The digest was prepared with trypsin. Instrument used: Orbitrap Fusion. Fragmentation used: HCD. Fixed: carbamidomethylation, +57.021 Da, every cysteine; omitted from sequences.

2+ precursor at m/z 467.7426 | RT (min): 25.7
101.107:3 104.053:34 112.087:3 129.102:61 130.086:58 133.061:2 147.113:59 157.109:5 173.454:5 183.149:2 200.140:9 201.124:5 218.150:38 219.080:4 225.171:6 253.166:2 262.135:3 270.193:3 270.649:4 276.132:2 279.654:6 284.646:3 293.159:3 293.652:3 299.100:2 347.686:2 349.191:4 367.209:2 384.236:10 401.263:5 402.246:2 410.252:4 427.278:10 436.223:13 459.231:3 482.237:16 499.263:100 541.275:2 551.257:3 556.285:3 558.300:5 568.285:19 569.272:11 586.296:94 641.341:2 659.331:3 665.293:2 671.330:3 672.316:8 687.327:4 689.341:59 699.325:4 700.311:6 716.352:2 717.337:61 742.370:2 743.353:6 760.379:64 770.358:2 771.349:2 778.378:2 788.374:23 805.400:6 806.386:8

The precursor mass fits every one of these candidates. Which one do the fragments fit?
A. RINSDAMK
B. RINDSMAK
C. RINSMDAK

The answer is B.

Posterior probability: 99%
Annotated peaks: 147.113 (y1 +K); 218.150 (y2 +A); 349.191 (y3 +M); 436.223 (y4 +S); 276.132 (y5 2+ +D); 665.293 (y6 +N); 778.378 (y7 +I); 270.193 (b2 +RI); 384.236 (b3 +N); 499.263 (b4 +D); 586.296 (b5 +S); 293.652 (b5 2+); 717.337 (b6 +M); 788.374 (b7 +A); 129.102 (y1-H2O); 130.086 (y1-NH3); 200.140 (y2-H2O); 201.124 (y2-NH3); 253.166 (b2-NH3); 367.209 (b3-NH3); 482.237 (b4-NH3); 568.285 (b5-H2O); 569.272 (b5-NH3); 284.646 (b5-H2O 2+); 699.325 (b6-H2O); 700.311 (b6-NH3); 770.358 (b7-H2O); 771.349 (b7-NH3); 558.300 (a5); 689.341 (a6); 760.379 (a7); 459.231 (precursor-NH3 2+); 219.080 (SM internal); 101.107 (imm(K)); 104.053 (imm(M)); 112.087 (imm(R-NH3))